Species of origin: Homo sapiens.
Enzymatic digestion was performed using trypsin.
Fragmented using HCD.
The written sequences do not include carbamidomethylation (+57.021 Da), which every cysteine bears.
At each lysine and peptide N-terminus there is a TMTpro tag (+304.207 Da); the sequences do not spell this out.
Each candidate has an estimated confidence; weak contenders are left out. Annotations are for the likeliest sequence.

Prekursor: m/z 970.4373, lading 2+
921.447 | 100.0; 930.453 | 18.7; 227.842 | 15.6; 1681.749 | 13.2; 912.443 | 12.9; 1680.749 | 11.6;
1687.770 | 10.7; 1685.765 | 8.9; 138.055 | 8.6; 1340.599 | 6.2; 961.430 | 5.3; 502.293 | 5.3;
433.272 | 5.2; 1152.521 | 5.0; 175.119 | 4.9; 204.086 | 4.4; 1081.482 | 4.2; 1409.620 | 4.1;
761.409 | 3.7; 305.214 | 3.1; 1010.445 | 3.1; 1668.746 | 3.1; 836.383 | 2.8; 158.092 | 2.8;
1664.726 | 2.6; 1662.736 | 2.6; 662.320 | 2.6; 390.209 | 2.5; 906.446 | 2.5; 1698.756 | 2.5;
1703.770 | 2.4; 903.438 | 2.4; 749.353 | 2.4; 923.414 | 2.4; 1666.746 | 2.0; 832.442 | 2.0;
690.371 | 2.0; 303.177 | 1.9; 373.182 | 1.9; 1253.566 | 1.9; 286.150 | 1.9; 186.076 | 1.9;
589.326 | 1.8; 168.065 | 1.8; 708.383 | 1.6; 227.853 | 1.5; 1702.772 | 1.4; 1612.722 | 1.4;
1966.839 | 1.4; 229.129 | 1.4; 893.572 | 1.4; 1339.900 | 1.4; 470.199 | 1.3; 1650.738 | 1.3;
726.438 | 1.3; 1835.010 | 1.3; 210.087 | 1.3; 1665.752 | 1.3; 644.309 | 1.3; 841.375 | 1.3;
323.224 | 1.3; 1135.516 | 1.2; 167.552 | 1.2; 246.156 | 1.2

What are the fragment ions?
158.09: y1-NH3
175.12: y1
229.13: y2-NH3
246.16: y2
286.15: y3-NH3
303.18: y3
305.21: tag ion
373.18: y4-NH3
390.21: y4
433.27: b1
502.29: b2-H3PO4
589.33: b3-H3PO4
644.31: y7-H2O
662.32: y7
690.37: b4-H3PO4
749.35: y8
761.41: b5-H3PO4
832.44: b6-H3PO4
836.38: y9
841.38: b5-H2O
921.45: precursor-H3PO4²⁺
923.41: y10
961.43: precursor-H2O²⁺
1010.45: y11
1081.48: y12
1152.52: y13
1253.57: y14
1340.60: y15
1409.62: y16-H3PO4

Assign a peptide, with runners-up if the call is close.
QS[+79.9663]STAASSSSSANSGAR
Probability correct: 0.98